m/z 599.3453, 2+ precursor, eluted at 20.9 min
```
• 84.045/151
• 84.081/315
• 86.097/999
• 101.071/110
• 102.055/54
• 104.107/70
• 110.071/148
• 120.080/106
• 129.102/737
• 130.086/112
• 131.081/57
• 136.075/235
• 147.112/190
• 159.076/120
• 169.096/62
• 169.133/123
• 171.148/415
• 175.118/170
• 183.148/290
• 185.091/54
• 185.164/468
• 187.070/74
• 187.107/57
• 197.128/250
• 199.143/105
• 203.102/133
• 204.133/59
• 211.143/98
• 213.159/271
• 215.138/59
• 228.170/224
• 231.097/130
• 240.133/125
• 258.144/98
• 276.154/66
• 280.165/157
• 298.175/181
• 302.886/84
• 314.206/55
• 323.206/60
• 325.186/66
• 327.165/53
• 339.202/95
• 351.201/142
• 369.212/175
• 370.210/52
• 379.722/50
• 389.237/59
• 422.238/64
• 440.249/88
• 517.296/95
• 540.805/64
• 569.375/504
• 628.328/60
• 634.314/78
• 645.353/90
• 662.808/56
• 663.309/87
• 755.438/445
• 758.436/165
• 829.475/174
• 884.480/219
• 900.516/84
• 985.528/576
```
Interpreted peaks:
| m/z | ion |
|---|---|
| 175.118 | y(1)+ +R |
| 569.375 | y(5)+ |
| 755.438 | y(7)+ +GE |
| 884.480 | y(8)+ +E |
| 985.528 | y(9)+ +T |
| 213.159 | b(2)+ +VL |
| 314.206 | b(3)+ +T |
| 540.805 | y(10)-H2O++ |
| 185.164 | a(2)+ |
| 84.045 | imm. E-H2O |
| 86.097 | imm. L/I |
| 102.055 | imm. E |
Top candidate: VLTEGEPLALR - 0.99
PTMs: none
Formula: C53H92N14O17
Calculated monoisotopic mass: 1196.6765 Da
Precursor mass error: -0.4 ppm
Explained intensity: 37%
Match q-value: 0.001
Protein: High affinity immunoglobulin gamma Fc receptor I (Fcgr1, P26151)
Species: Mus musculus
Stretches of unproven order: V1-L2, G5-E6, P7-L10

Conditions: Taxonomy: Mus musculus. Co-immunoprecipitation proteomics from mouse hearts to examine interaction partners of BCKDH complex component DBT and of MCCA in wild type versus mitolnc-deficient mice. Specific antibody pull-downs are compared with IgG control pull-downs, with three biological replicates per group, each analysed as several runs. Recorded for this sample: genotype: wild type; treatment: anti-MCCA antibody pull-down. Proteins were digested with trypsin. Spectra were recorded on Q Exactive using HCD fragmentation.